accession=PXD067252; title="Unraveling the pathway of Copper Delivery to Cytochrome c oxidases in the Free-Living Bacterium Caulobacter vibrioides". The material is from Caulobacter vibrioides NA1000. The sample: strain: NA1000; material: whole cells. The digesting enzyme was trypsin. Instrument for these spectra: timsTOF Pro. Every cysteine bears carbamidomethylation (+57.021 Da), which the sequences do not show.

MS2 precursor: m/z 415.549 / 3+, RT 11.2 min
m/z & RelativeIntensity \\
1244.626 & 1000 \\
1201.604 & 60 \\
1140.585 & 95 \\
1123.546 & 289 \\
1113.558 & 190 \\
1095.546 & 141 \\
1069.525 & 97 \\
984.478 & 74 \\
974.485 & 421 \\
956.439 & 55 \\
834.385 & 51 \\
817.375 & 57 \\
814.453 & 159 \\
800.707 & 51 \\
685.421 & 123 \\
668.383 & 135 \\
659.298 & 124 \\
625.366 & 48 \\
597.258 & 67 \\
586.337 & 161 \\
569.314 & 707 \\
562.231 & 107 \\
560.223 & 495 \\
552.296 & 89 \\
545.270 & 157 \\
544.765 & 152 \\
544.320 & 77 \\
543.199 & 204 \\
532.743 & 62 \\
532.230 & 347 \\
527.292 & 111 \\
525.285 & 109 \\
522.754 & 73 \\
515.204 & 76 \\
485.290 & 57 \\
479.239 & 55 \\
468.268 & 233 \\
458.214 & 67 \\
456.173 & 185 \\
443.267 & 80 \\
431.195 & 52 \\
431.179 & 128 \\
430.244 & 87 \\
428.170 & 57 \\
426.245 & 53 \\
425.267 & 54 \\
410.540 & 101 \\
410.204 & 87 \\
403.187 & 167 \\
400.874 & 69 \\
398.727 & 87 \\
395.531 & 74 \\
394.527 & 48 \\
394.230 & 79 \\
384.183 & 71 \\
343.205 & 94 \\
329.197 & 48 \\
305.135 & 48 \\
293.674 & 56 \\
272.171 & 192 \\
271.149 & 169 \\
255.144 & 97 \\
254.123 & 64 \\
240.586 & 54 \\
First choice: NRCEVTGRPR (confident, 99%)
PTMs: only the fixed ones
Formula: C48H85N21O16S
Monoisotopic mass: 1243.6204 Da
Measured neutral mass: 1243.625 Da
Residues whose order the peaks leave open: N1-R2, P9-R10
Peak annotations:
m/z 254.123: b2-NH3
m/z 255.144: y2-NH3
m/z 271.149: b2
m/z 272.171: y2
m/z 293.674: y5 2+
m/z 343.205: y6 2+
m/z 398.727: y7-H2O 2+
m/z 403.187: a3
m/z 431.179: b3
m/z 468.268: y4-NH3
m/z 479.239: y8-NH3 2+
m/z 485.290: y4
m/z 532.230: a4
m/z 543.199: b4-NH3
m/z 560.223: b4
m/z 569.314: y5-NH3
m/z 586.337: y5
m/z 659.298: b5
m/z 668.383: y6-NH3
m/z 685.421: y6
m/z 814.453: y7
m/z 817.375: b7
m/z 956.439: b8-NH3
m/z 974.485: y8
m/z 1113.558: y9-NH3
m/z 1244.626: prec